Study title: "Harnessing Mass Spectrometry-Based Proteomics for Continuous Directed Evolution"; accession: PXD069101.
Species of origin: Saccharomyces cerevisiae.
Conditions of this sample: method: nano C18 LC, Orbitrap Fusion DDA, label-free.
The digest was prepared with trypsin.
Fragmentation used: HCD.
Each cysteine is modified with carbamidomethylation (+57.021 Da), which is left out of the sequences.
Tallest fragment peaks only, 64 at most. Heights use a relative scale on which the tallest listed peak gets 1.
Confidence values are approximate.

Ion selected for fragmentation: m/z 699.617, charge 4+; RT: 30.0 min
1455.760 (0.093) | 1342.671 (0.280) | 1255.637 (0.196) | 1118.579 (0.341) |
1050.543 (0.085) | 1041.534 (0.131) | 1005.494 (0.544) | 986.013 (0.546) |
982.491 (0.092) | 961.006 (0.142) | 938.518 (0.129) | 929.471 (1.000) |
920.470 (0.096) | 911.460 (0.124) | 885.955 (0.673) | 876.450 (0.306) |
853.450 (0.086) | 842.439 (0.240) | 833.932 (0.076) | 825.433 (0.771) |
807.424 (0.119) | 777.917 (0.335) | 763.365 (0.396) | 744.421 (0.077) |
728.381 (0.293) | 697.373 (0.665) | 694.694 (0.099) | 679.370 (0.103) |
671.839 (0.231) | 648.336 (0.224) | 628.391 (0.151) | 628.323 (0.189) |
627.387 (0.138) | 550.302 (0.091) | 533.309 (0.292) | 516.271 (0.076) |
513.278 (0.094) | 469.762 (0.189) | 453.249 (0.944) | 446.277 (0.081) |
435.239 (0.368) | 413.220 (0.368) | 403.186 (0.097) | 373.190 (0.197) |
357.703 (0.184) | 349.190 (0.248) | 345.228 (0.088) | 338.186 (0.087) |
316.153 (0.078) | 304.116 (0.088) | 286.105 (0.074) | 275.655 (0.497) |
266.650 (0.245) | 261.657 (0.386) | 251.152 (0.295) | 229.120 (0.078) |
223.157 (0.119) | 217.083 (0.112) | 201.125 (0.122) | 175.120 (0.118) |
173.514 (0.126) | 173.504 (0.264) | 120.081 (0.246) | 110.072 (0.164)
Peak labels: 175.12 = y1, 345.23 = y3, 446.28 = y4, 533.31 = y5, 648.34 = y6, 763.37 = y7, 876.45 = y8, 1005.49 = y9, 1118.58 = y10, 1255.64 = y11, 628.32 = y11^2+, 1342.67 = y12, 671.84 = y12^2+, 1455.76 = y13, 728.38 = y13^2+, 777.92 = y14^2+, 842.44 = y15^2+, 885.96 = y16^2+, 929.47 = y17^2+, 986.01 = y18^2+, 251.15 = b2, 453.25 = b4, 550.30 = b5, 275.66 = b5^2+, 697.37 = b6, 349.19 = b6^2+, 825.43 = b7, 413.22 = b7^2+, 938.52 = b8, 469.76 = b8^2+, 513.28 = b9^2+, 833.93 = y15-17^2+, 920.47 = y17-18^2+, 1041.53 = y19-17^2+, 435.24 = b4-18, 266.65 = b5-18^2+, 807.42 = b7-18, 223.16 = a2, 201.13 = int. LS, 217.08 = int. SE, 229.12 = int. EV, 286.11 = int. SSE-18, 304.12 = int. SSE, 316.15 = int. SEV, 338.19 = int. LSH, 373.19 = int. PFQ, 403.19 = int. SSEV, 110.07 = imm(H), 120.08 = imm(F)
Top hit: HLTTPFQLSSEVLSHIEIDDSTGLR (prob. 0.99)
Elemental formula: C122H195N33O42 | Share of listed intensity explained: 86% | Backbone bonds with an ion: 21 of 24 | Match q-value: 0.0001 | Protein's organism: Saccharomyces cerevisiae